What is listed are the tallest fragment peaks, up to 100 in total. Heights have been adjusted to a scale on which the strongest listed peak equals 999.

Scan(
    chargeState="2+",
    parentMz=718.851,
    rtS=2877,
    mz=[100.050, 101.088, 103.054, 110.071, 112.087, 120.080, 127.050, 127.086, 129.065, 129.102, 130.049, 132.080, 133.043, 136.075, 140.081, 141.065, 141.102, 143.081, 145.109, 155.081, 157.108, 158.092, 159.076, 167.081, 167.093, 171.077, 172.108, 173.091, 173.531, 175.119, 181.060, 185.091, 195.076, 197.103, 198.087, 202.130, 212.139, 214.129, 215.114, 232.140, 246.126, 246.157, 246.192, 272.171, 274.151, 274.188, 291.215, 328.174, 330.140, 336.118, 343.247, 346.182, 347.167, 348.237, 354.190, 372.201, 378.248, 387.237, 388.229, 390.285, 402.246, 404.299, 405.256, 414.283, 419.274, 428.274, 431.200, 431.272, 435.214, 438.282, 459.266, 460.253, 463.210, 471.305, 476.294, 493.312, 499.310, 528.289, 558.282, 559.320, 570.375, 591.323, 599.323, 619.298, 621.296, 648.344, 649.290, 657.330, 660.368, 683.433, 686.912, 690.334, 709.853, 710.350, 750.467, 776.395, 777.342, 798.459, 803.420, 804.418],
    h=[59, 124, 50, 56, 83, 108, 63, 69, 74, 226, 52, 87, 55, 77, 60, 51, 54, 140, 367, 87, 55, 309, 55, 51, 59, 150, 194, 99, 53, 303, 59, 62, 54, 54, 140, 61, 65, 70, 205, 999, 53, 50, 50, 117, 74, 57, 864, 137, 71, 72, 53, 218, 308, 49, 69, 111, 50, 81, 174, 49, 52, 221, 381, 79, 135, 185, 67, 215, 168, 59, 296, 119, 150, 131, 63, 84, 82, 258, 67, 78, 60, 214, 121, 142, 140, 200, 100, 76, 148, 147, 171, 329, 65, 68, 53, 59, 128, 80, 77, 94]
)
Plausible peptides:
1. [iTRAQ4plex]-GTC[Carbamidomethyl]WQTVIDGR (very high)
PTMs: an iTRAQ 4-plex tag on the N-terminus and carbamidomethylation on C3
Molecular formula: C58[13C]3H97N18[15N]O19S
Calculated monoisotopic mass: 1435.7000 Da
Cleavages seen: 9 of 10
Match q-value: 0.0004
Taxon: Homo sapiens
Precursor neutral mass: 1435.687 Da
Order not fixed by the main ion series: T2-C3
Labelled peaks:
imm R-NH3	112.09
imm C(cam)	133.04
whole tag	145.11
y1-H2O	157.11
y1-NH3	158.09
y1	175.12
b1	202.13
y2-H2O	214.13
y2-NH3	215.11
y2	232.14
y3-NH3	330.14
y3	347.17
a3	435.21
y4	460.25
b3	463.21
y5	559.32
a4	621.30
b4	649.29
y6	660.37
parent-H2O^2+	709.85
parent-NH3^2+	710.35
b5	777.34

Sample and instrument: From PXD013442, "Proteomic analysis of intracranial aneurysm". Species sampled: Homo sapiens. Sample conditions: material: brain vessel tissue; groups in itraq mix: control and three intracranial aneurysm subgroups (pooled). The protein sample was treated with trypsin for digestion. The measurements used LTQ Orbitrap as the mass spectrometer and HCD for fragmentation.